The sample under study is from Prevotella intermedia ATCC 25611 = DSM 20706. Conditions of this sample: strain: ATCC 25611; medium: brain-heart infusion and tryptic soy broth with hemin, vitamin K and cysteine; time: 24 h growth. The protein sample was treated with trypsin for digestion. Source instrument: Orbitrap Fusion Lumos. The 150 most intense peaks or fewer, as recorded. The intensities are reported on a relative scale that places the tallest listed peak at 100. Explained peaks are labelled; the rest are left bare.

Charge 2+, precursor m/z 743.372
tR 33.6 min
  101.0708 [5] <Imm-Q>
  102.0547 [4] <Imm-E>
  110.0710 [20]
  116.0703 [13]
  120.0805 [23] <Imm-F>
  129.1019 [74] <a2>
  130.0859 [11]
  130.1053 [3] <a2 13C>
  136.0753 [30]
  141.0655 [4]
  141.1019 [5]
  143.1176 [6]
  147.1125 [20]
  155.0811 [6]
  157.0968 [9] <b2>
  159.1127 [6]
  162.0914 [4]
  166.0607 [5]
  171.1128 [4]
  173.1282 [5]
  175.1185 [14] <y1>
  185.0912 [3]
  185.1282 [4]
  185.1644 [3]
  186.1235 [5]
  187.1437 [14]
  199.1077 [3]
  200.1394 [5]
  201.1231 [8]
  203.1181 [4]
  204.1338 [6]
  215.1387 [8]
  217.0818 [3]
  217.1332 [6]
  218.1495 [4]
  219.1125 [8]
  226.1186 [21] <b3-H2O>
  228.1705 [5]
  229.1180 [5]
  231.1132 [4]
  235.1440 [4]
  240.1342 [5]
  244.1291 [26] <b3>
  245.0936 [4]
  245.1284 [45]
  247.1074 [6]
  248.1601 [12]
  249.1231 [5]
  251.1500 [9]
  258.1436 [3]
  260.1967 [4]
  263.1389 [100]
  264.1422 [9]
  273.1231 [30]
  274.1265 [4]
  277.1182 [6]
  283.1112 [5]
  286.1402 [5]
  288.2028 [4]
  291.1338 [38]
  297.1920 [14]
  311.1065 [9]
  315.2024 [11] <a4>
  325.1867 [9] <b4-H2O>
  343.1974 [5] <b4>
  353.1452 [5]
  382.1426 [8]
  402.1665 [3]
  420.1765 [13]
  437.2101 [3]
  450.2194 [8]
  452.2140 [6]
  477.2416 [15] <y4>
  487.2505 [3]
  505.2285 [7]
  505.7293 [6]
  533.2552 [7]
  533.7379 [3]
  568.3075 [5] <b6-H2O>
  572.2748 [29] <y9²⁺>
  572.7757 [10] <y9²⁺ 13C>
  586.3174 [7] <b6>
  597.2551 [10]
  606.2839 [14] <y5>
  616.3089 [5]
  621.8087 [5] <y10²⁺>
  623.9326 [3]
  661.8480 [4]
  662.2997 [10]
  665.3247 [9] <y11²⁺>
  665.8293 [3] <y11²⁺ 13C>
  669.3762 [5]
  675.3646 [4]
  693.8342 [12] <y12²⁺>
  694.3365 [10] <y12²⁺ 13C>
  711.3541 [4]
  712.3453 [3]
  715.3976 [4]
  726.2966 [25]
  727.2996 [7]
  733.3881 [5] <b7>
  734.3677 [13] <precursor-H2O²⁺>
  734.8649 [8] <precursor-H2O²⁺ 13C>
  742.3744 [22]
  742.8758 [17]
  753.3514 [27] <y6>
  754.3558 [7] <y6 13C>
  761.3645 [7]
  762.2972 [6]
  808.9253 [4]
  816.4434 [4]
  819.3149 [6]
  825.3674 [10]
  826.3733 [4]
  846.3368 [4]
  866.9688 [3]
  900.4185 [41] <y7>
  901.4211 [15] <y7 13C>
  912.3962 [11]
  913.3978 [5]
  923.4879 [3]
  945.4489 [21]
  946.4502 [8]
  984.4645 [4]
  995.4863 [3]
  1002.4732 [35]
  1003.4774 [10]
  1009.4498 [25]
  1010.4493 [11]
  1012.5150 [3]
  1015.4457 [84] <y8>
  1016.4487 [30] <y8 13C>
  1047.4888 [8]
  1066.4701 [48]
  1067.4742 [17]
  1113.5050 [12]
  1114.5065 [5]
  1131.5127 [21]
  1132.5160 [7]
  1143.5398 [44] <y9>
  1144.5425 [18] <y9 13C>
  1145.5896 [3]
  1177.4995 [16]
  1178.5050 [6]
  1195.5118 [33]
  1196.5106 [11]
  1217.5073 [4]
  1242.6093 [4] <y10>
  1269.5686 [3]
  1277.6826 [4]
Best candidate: VGSVKDFFESQSR (99%)
PTMs: none
Matched intensity: 35%
Bond coverage: 10 of 12
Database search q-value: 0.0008
Cleavage: one end was not made by the enzyme
Stretches of unproven order: S10-S12